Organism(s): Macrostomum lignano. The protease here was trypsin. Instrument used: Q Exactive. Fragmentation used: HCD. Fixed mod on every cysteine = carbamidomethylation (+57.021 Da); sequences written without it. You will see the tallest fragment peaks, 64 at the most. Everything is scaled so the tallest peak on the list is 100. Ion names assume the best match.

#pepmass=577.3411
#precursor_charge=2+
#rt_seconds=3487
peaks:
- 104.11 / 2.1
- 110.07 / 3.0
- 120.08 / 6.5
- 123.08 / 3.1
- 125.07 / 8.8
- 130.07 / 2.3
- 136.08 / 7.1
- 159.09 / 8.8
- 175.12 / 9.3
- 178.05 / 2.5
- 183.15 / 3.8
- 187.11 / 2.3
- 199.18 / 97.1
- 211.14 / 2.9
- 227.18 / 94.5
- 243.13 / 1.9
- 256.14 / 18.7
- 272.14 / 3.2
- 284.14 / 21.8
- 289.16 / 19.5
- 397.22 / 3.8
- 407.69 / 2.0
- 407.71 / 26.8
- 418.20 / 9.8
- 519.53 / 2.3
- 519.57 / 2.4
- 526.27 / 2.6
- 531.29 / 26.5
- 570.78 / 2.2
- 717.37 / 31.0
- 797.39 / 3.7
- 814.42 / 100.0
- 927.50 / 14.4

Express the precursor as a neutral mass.
1152.668 Da, where the mass equals 2 times (m/z − 1.00728).

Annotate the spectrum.
175.12 (y1); 289.16 (y2); 418.20 (y3); 531.29 (y4); 717.37 (y5); 814.42 (y6); 407.71 (y6++); 927.50 (y7); 227.18 (b2); 272.14 (y2-NH3); 797.39 (y6-NH3); 199.18 (a2); 183.15 (internal LP-CO); 211.14 (internal LP); 243.13 (internal LE); 256.14 (internal PW-CO); 284.14 (internal PW); 397.22 (internal LPW); 526.27 (internal PWLE); 159.09 (imm W)

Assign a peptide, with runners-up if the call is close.
LLLPWLENR - 99%

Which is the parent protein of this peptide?
Clathrin heavy chain (BOX15_Mlig013708g1, A0A267GYG9), residues 857 to 865 (shared; other genes: 8).

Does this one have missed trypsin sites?
Zero missed sites.

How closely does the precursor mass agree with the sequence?
Taking 577.3400 as the calculated m/z, the error equals +1.8 ppm.